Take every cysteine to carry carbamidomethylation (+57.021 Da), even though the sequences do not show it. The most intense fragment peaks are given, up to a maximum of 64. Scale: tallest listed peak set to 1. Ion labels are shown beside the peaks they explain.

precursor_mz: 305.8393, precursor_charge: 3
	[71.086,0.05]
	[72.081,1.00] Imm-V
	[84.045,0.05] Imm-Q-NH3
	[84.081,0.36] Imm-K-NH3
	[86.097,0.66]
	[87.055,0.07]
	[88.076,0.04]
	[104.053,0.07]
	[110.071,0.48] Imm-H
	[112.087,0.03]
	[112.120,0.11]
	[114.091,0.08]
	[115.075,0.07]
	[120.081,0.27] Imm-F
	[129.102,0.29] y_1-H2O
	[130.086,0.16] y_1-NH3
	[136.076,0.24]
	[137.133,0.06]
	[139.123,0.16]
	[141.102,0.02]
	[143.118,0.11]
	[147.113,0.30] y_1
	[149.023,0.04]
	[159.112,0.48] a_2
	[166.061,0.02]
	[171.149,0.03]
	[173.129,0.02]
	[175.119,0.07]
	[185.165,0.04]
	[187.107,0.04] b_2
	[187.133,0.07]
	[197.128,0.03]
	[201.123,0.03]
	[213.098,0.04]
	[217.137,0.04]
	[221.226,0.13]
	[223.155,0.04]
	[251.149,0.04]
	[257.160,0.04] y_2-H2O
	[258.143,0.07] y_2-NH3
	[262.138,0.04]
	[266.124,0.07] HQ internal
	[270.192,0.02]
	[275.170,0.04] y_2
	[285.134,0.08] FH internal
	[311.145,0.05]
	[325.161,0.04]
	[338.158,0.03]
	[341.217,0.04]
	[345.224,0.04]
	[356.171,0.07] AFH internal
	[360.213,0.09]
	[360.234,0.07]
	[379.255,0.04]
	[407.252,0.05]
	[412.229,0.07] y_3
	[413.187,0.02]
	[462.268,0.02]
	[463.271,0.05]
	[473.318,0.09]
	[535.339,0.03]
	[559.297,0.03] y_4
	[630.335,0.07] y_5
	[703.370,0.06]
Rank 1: SVVAFHQK - 99%
Formula: C42H66N12O11
Theoretical neutral mass: 914.4974 Da
Matched intensity: 55%
Bonds covered: 6 of 7
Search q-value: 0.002
Protein: Small ribosomal subunit protein uS9 (C4QU02)
Position in protein: 96-103
Species: Schistosoma mansoni
Neutral mass: 914.496 Da

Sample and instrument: Source species: Schistosoma mansoni. Sample conditions: material: male head; time: adult, 45 days after mouse infection; sex: male. The peptides come from proteins digested with trypsin.